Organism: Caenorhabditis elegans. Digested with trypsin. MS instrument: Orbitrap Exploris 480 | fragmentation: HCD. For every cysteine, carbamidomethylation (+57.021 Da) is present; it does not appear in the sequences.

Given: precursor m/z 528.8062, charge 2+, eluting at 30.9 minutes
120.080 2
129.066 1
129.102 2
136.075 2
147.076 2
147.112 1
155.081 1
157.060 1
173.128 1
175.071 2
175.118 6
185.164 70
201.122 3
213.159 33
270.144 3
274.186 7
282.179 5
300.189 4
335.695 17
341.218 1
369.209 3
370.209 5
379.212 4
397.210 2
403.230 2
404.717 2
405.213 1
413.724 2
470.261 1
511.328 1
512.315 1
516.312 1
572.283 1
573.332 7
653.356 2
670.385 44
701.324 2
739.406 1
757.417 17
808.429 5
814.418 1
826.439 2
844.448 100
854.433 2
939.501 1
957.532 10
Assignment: VLSSPGLEVR
Reliability: 99%
Mods: none
Bonds covered: 9 of 9
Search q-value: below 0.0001
Protein: Coatomer subunit beta (copb-1, Q9TYL9)
Precursor neutral mass: 1055.598 Da
Order taken from the database: none
Peak annotations:
120.080 2 ?
129.066 1 ?
129.102 2 ?
136.075 2 ?
147.076 2 internal-SS-CO
147.112 1 ?
155.081 1 internal-PG
157.060 1 internal-SS-H2O
173.128 1 internal-LS-CO
175.071 2 internal-SS
175.118 6 y(1)
185.164 70 a(2)
201.122 3 internal-LS
213.159 33 b(2)
270.144 3 ?
274.186 7 y(2)
282.179 5 b(3)-H2O
300.189 4 b(3)
335.695 17 y(6)²⁺
341.218 1 ?
369.209 3 b(4)-H2O
370.209 5 y(7)-H2O²⁺
379.212 4 y(7)²⁺
397.210 2 ?
403.230 2 y(3)
404.717 2 ?
405.213 1 ?
413.724 2 y(8)-H2O²⁺
470.261 1 y(9)-H2O²⁺
511.328 1 ?
512.315 1 ?
516.312 1 y(4)
572.283 1 ?
573.332 7 y(5)
653.356 2 y(6)-NH3
670.385 44 y(6)
701.324 2 ?
739.406 1 y(7)-H2O
757.417 17 y(7)
808.429 5 ?
814.418 1 ?
826.439 2 y(8)-H2O
844.448 100 y(8)
854.433 2 ?
939.501 1 ?
957.532 10 y(9)